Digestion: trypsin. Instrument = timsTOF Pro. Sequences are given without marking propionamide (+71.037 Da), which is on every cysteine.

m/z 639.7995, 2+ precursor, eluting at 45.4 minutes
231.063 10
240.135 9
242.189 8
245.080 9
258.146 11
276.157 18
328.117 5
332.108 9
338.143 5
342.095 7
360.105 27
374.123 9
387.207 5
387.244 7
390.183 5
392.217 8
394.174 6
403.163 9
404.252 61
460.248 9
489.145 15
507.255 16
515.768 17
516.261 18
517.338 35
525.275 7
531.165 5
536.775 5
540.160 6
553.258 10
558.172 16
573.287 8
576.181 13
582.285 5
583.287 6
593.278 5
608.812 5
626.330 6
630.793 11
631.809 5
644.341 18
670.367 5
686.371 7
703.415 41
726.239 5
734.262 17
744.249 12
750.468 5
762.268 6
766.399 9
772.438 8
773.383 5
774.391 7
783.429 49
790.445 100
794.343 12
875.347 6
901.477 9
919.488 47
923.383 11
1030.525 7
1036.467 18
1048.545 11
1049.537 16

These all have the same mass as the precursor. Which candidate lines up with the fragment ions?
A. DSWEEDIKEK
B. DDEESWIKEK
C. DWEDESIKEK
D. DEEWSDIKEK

The answer is B. b and y ions matched: 6 for A, 15 for B, 6 for C and 8 for D.

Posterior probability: 0.99
What each peak is:
276.157,y2
404.252,y3
517.338,y4
703.415,y5
790.445,y6
919.488,y7
460.248,y7²⁺
1048.545,y8
582.285,y9²⁺
231.063,b2
360.105,b3
489.145,b4
576.181,b5
762.268,b6
875.347,b7
258.146,y2-H2O
772.438,y6-H2O
387.207,y6-NH3²⁺
901.477,y7-H2O
1030.525,y8-H2O
515.768,y8-H2O²⁺
516.261,y8-NH3²⁺
573.287,y9-H2O²⁺
342.095,b3-H2O
558.172,b5-H2O
744.249,b6-H2O
332.108,a3
734.262,a6
630.793,parent-H2O²⁺
242.189,int(IK)
245.080,int(DE)
374.123,int(DEE)
403.163,int(ESW)